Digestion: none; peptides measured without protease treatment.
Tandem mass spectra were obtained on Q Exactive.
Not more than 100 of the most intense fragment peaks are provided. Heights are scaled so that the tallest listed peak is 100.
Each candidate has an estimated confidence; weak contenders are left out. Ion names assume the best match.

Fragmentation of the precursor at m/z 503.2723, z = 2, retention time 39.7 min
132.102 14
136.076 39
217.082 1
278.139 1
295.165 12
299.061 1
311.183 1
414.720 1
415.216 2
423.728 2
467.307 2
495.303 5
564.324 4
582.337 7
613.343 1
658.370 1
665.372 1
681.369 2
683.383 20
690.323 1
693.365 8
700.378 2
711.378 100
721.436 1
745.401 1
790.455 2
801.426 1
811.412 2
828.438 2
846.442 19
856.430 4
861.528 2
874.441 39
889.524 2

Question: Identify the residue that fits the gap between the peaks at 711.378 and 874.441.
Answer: The match is tyrosine (Y): gap 163.063, residue mass 163.063.

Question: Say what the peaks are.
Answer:
132.102 y1
136.076 Imm-Y
217.082 internal SE
295.165 y2
311.183 b3
467.307 a5
495.303 b5
564.324 b6-18
582.337 b6
683.383 a7
693.365 b7-18
711.378 b7
846.442 a8
856.430 b8-18
874.441 b8

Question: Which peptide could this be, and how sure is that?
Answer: GPRLASEYL (high, 99%)

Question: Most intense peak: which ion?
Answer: Identity of m/z 711.378: b7 - the first 7 residues (GPRLASE), charge 1+.

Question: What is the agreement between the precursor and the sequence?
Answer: Calculated m/z 503.2718 implies an error of +0.9 ppm.